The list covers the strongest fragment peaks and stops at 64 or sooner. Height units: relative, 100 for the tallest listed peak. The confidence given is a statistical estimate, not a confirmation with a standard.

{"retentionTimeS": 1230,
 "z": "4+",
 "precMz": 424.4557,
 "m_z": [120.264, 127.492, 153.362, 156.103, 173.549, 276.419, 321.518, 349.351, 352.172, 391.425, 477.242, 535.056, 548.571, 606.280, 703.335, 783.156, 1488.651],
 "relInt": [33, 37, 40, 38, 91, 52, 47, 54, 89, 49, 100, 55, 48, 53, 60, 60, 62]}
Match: KMNSHEKHPETNSR
Estimated probability: 0.60
Alternative assignments: something else (0.40)
Measured neutral mass: 1693.794 Da
What each peak is: 352.17 is y6++, 477.24 is y4+, 606.28 is y5+, 703.34 is y6+

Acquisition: The protease here was trypsin. The instrument was Orbitrap Fusion.